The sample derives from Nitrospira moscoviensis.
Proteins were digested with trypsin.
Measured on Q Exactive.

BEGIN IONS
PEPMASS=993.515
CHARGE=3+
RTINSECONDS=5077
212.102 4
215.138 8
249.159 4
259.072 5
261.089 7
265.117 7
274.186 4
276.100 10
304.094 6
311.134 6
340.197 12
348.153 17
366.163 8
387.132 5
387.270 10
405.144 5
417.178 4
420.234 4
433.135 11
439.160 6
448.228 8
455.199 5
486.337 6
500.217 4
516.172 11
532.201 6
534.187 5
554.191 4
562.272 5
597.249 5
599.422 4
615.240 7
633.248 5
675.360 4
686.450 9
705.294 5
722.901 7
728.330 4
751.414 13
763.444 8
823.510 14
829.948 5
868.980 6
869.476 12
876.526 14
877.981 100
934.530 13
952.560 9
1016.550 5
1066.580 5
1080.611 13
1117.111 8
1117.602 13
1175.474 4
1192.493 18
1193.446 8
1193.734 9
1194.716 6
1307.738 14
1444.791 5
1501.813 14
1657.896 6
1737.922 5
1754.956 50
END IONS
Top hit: LTN[Deamidated]GMEVTTYIPGVGHNLQEHSIVLVR
P(correct): 0.85
Mods: deamidation on N3
Theoretical neutral mass: 2977.5331 Da
Intensity explained: 67%
From protein: Small ribosomal subunit protein uS12 (rpsL, A0A0K2G9T8)
Taxon: Nitrospira moscoviensis
Precursor neutral mass: 2977.523 Da
Identified fragments: [(274.186, "y2"), (387.270, "y3"), (486.337, "y4"), (599.422, "y5"), (686.450, "y6"), (823.510, "y7"), (952.560, "y8"), (1080.611, "y9"), (1307.738, "y11"), (1444.791, "y12"), (722.901, "y12 2+"), (1501.813, "y13"), (751.414, "y13 2+"), (1657.896, "y15"), (1754.956, "y16"), (877.981, "y16 2+"), (934.530, "y17 2+"), (1066.580, "y19 2+"), (1117.111, "y20 2+"), (215.138, "b2"), (1737.922, "y16-NH3"), (868.980, "y16-H2O 2+"), (869.476, "y16-NH3 2+"), (500.217, "b5-H2O"), (728.330, "b7-H2O"), (261.089, "internal ME"), (265.117, "internal TY"), (304.094, "internal N[Deamidated]GM"), (348.153, "internal TTY-H2O"), (366.163, "internal TTY"), (405.144, "internal TN[Deamidated]GM"), (417.178, "internal GMEV"), (433.135, "internal N[Deamidated]GME"), (448.228, "internal PGVGH"), (562.272, "internal PGVGHN")]